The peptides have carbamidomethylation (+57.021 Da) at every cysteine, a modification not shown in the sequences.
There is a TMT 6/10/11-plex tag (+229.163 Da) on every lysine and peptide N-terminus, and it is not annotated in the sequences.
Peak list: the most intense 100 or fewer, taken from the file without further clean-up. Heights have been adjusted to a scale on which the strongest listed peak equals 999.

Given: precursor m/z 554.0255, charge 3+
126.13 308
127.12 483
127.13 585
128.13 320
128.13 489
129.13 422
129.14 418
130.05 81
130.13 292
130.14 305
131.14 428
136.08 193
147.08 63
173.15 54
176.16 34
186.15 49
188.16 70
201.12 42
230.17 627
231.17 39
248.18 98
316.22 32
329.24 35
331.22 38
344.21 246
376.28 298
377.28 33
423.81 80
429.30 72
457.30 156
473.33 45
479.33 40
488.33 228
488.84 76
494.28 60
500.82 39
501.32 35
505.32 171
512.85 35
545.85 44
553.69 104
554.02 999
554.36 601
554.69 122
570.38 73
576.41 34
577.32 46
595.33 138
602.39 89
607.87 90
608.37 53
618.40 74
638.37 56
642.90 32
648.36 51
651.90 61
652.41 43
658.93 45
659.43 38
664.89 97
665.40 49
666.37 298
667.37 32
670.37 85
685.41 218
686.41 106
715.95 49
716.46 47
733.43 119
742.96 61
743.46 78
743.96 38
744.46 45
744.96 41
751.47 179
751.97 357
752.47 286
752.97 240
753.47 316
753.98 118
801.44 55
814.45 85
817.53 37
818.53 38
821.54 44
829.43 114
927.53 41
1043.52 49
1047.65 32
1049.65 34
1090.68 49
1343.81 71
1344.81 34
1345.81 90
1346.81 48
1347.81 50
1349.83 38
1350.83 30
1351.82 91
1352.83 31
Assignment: NILDELKK - 50%; else NILDEIKK - 50%
The I/L forms fit the peaks equally well.
Neutral mass: 1659.055 Da
Explained peaks, assuming the first:
  376.28 y1
  423.81 y3++
  488.33 y4++
  1090.68 y5
  545.85 y5++
  602.39 y6++
  658.93 y7++
  344.21 b1
  457.30 b2
  570.38 b3
  685.41 b4
  814.45 b5
  927.53 b6
  642.90 b7++
  479.33 y4-H2O++
  316.22 a1
  429.30 a2
  554.02 p+++
  230.17 intact tag
  126.13 reporter
  127.12 reporter
  127.13 reporter
  128.13 reporter
  128.13 reporter
  129.13 reporter
  129.14 reporter
  130.13 reporter
  130.14 reporter
  131.14 reporter
  231.17 intact tag 13C
  377.28 y1 13C
  488.84 y4++ 13C
  554.36 p+++ 13C
  554.69 p+++ 13C2
  659.43 y7++ 13C
  686.41 b4 13C
Probably mixed in: TYTAYVDLEK [z=3] - b2 494.28, y2 505.32, b3 595.33, y3 618.40, b4 666.37, y4 733.43, b5 829.43, b7 1043.52

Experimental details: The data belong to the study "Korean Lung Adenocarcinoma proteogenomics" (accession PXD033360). Sample origin: Homo sapiens. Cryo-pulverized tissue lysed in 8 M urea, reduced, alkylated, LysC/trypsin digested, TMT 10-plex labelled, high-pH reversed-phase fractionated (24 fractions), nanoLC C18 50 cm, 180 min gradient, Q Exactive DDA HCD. Sample details: material: lung tissue; clinical group: never-smoker lung adenocarcinoma without EGFR or ALK alteration; extract: tryptic peptides, high-pH reversed-phase fraction, global proteome; fraction: 17. Peptides were generated by digestion with trypsin. The fragmentation method was HCD, and the measurements were made on Q Exactive.